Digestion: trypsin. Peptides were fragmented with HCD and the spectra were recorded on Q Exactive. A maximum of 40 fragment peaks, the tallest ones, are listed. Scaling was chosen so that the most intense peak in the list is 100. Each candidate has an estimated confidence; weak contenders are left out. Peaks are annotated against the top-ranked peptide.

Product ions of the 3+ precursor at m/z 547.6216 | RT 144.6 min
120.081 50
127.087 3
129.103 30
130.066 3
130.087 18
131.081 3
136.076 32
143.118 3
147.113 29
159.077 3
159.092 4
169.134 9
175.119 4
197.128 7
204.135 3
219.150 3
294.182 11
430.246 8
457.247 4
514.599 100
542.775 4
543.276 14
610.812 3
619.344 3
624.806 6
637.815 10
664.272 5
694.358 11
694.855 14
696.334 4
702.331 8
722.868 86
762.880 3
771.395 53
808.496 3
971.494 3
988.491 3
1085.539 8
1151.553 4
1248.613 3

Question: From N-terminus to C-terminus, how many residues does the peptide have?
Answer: Length: 14 residues.

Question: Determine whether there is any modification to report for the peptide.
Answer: No reportable modification.

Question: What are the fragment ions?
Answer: 514.60 -> y13+++, 722.87 -> y12++, 771.40 -> y13++, 120.08 -> imm(F), 136.08 -> imm(Y), 129.10 -> y1-H2O+, 147.11 -> y1+, 130.09 -> y1-NH3+, 694.86 -> y11++ isotope, 294.18 -> y2+, 694.36 -> y11++, 637.82 -> y10++, 169.13 -> a2+, 702.33 -> y5+, 197.13 -> b2+, 457.25 -> y3+, 762.88 -> y13-NH3++

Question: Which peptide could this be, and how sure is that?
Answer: VPGITRDSIMNYFK (prob. 99%)